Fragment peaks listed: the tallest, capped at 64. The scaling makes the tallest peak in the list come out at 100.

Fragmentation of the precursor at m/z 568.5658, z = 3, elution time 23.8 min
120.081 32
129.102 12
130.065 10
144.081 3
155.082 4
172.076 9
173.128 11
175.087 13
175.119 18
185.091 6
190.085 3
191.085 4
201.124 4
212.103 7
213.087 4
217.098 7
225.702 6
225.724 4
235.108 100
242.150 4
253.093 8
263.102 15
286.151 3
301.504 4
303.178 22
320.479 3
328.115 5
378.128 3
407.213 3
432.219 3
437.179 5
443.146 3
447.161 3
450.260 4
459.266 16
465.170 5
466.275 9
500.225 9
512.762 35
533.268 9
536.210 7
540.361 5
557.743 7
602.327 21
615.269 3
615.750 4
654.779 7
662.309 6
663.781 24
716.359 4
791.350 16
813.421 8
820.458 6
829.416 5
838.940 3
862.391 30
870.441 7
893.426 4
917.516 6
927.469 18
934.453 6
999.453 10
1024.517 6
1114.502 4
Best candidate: DFDPDDHAEETEQR
Reliability: confident, 99%
Molecular formula: C69H98N20O31 | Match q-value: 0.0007 | Termini: one end was not made by the enzyme | Residues whose order the peaks leave open: D1-F2, P4-D5
What each peak is: 175.119 -> y1; 303.178 -> y2; 432.219 -> y3; 533.268 -> y4; 662.309 -> y5; 791.350 -> y6; 862.391 -> y7; 999.453 -> y8; 500.225 -> y8^2+; 557.743 -> y9^2+; 663.781 -> y11^2+; 263.102 -> b2; 378.128 -> b3; 286.151 -> y2-NH3; 654.779 -> y11-H2O^2+; 235.108 -> a2; 185.091 -> int(DP-CO); 213.087 -> int(DP); 253.093 -> int(DH); 328.115 -> int(DPD); 465.170 -> int(PDDH); 536.210 -> int(PDDHA); 120.081 -> Imm-F

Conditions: Taxon: Streptomyces peucetius subsp. caesius. The protease here was trypsin. MS2 spectra: HCD, acquired on Q Exactive HF.